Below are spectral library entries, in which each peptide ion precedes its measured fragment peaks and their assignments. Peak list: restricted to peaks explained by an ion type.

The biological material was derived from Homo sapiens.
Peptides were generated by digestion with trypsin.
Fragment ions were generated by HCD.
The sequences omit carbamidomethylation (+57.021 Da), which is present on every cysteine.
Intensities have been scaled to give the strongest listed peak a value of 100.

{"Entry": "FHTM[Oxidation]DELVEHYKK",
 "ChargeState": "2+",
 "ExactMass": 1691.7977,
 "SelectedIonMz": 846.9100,
 "masses": [110.072, 129.103, 239.115, 257.141, 257.198, 267.110, 275.209, 285.136, 292.168, 301.131, 368.173, 386.185, 438.273, 575.334, 628.281, 648.245, 672.846, 704.375, 704.850, 709.813, 741.375, 741.869, 764.373, 764.863, 773.376, 777.289, 803.445, 814.910, 837.905, 890.375, 916.530, 989.448, 1045.573, 1118.487, 1160.598, 1243.633, 1255.552, 1307.640, 1344.688, 1390.687, 1408.688],
 "heights": [16, 12, 4, 17, 3, 3, 13, 100, 5, 4, 4, 17, 11, 16, 5, 6, 4, 11, 7, 6, 7, 10, 10, 10, 18, 5, 7, 43, 39, 5, 6, 8, 9, 11, 9, 9, 4, 9, 26, 8, 29],
 "assignment": ["Imm-H", "y1-H2O", "internal HT", "a2", "y2-H2O", "internal EH", "y2", "b2", "internal YK", "internal HY", "b3-H2O", "b3", "y3", "y4", "b10 2+", "b5", "y11-CH4SO 2+", "y5", "y11 2+", "b11 2+", "y12-CH4SO 2+", "y12-CH4SO 2+ isotope", "y12-H2O 2+", "y12-NH3 2+", "y12 2+", "b6", "y6", "parent-CH4SO 2+", "parent-H2O 2+", "b7", "y7", "b8", "y8", "b9", "y9", "y10-CH4SO", "b10", "y10", "y11-CH4SO", "y11-H2O", "y11"]}
ID confidence: 99%

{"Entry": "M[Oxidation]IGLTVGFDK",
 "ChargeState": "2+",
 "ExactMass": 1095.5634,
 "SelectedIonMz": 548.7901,
 "masses": [120.081, 129.102, 130.086, 147.113, 157.097, 173.129, 197.129, 201.124, 215.139, 233.132, 244.130, 254.150, 261.127, 262.141, 272.161, 318.149, 409.209, 466.230, 565.299, 666.346, 779.429, 836.452],
 "heights": [81, 42, 23, 35, 7, 16, 17, 14, 8, 100, 6, 18, 23, 26, 9, 16, 15, 48, 26, 21, 9, 32],
 "assignment": ["Imm-F", "y1-H2O", "y1-NH3", "y1", "internal VG", "internal TV-CO", "b2-CH4SO", "internal TV", "internal LT", "a2", "y2-H2O", "b3-CH4SO", "b2", "y2", "internal GLT", "b3", "y3", "y4", "y5", "y6", "y7", "y8"]}
ID confidence: 99%

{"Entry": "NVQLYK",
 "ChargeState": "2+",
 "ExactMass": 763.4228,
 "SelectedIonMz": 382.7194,
 "masses": [129.103, 130.087, 136.076, 147.113, 186.124, 197.092, 214.120, 228.135, 292.167, 310.178, 423.263, 533.310, 534.296, 551.319, 650.384],
 "heights": [36, 12, 14, 40, 100, 13, 6, 6, 7, 45, 28, 34, 56, 29, 9],
 "assignment": ["y1-H2O", "y1-NH3", "Imm-Y", "y1", "a2", "b2-NH3", "b2", "internal VQ", "y2-H2O", "y2", "y3", "y4-H2O", "y4-NH3", "y4", "y5"]}
ID confidence: 99%